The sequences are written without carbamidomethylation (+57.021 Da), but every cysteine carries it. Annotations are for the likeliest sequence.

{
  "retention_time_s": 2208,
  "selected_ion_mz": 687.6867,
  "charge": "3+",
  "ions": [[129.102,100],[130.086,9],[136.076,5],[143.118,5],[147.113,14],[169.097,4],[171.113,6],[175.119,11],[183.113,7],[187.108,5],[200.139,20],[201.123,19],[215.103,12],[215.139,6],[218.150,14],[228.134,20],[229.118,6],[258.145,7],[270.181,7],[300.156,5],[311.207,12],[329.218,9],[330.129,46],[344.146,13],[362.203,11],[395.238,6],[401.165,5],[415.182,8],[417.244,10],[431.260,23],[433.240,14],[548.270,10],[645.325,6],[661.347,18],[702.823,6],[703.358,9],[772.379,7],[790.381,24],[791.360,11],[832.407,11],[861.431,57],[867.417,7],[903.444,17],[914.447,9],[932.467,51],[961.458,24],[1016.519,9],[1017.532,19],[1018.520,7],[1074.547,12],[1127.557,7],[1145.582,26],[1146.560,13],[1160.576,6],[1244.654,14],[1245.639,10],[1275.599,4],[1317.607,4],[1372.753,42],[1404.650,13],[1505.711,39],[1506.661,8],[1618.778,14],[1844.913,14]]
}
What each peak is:
y(1): 147.113
y(2): 218.150
y(7): 832.407
y(8): 961.458
y(9): 1074.547
y(11): 1317.607
y(12): 1404.650
y(12)^2+: 702.823
y(13): 1505.711
y(14): 1618.778
b(3): 329.218
y(1)-18: 129.102
y(1)-17: 130.086
y(2)-18: 200.139
y(2)-17: 201.123
y(16)-18^2+: 914.447
b(3)-18: 311.207
Possible peptides:
1) SKLNITSNELEEERAEAK - 99%
Mods: none | Molecular formula: C85H145N25O34 | Intensity explained: 34% | Cleavages seen: 10 of 17 | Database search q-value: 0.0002 | Order not fixed by the main ion series: S1-L3, N8-E9, E12-E16
Apparently also in the isolation window: VDDLAAELDASQK, 2+, precursor 687.84. Ions: b(2) 215.103, b(3) 330.129, y(3) 362.203, y(4) 433.240, y(5) 548.270, y(6) 661.347, y(8) 861.431, y(9) 932.467, y(11) 1160.576, y(12) 1275.599

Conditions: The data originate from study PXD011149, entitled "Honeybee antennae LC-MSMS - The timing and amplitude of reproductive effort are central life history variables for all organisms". The specimen is from Apis mellifera. The proteins had been digested by trypsin. Recorded on Q Exactive.